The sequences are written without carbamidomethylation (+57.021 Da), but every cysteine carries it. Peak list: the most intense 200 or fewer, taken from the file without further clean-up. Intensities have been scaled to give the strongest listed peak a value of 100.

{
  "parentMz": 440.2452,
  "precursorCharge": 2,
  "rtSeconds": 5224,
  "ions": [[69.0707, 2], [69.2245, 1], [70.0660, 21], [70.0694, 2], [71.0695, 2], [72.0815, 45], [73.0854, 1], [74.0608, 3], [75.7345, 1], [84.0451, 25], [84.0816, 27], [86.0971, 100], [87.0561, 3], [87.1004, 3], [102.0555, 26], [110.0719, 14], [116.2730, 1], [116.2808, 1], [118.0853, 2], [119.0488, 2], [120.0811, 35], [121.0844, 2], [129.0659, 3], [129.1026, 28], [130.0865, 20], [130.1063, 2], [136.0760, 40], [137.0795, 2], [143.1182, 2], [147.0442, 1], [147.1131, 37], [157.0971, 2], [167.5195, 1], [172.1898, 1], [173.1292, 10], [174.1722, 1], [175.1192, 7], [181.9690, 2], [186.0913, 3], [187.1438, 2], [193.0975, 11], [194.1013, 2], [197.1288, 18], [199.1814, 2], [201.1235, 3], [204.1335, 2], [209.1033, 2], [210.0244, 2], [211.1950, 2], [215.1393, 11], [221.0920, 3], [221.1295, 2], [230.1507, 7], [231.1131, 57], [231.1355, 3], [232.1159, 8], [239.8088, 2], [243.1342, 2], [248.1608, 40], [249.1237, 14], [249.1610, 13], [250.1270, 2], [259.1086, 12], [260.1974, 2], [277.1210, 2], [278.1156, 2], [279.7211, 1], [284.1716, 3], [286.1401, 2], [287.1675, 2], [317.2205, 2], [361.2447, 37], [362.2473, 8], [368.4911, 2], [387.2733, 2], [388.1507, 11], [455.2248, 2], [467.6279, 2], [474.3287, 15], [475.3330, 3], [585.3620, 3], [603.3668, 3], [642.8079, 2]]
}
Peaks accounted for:
T immonium 74.0608
E-H2O immonium 84.0451
K-NH3 immonium 84.0816
L/I immonium 86.0971
L/I immonium 13C 87.1004
a1 102.0555
F immonium 120.0811
F immonium 13C 121.0844
y1-H2O 129.1026
y1-NH3 130.0865
y1-H2O 13C 130.1063
y1 147.1131
internal IT-CO 187.1438
internal IT-H2O 197.1288
internal IT 215.1393
y2-H2O 230.1507
y2-NH3 231.1355
internal EI 243.1342
y2 248.1608
a2 249.1237
a2 13C 250.1270
b2-H2O 259.1086
b2 277.1210
y3 361.2447
y3 13C 362.2473
b3-H2O 388.1507
y4 474.3287
y4 13C 475.3330
y5-H2O 585.3620
y5 603.3668
Interpretation: EFEIITK
Reliability: 95%
Alternative assignments: none
Modified residues: none; Calculated mass: 878.4749 Da; Error: +1.0 ppm; Intensity explained: 62%; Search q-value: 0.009; Source protein: Type IV secretion system protein CagE (cagE, Q48252); Position in protein: 908-914; Species: Helicobacter pylori

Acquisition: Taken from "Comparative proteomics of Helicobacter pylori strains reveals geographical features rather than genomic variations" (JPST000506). Conditions of this sample: organism: Helicobacter pylori. The digestion used trypsin.